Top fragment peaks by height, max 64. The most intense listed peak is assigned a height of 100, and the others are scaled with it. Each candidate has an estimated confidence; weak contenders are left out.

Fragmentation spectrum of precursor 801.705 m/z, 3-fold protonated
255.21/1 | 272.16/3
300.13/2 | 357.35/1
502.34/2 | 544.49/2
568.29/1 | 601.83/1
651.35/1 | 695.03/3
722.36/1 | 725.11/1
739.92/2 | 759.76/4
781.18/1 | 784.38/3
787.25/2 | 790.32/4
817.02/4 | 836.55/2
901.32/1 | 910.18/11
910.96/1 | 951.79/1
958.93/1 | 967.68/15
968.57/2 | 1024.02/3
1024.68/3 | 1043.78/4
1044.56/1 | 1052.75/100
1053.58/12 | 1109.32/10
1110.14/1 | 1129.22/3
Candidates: {"WLGLDWDESVDK(+8.01)DNGYGPYR(+10.01)": "99%"}
PTMs: a heavy SILAC label on K12 and a heavy SILAC label on R20
Calculated monoisotopic mass: 2402.0934 Da
Species: Staphylococcus aureus
Measured neutral mass: 2402.093 Da
Fragment annotation:
1052.75,y18++
967.68,y16++
910.18,y15++
1109.32,y19++
759.76,y13++
817.02,y14++
1024.02,y17++
695.03,y12++
784.38,b13++
272.16,a2
300.13,b2
502.34,y4

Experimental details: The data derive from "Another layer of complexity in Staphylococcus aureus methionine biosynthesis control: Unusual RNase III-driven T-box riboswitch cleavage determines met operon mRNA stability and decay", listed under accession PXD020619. The sample analysed here came from Staphylococcus aureus subsp. aureus str. Newman. Conditions of this sample: strain: Newman; material: cells; medium: chemically defined medium without methionine; treatment: methionine addition after methionine deprivation; dose: 10 mM methionine. Proteolytic enzyme: trypsin. Fragments were measured at unit resolution, so match them within 0.5 m/z.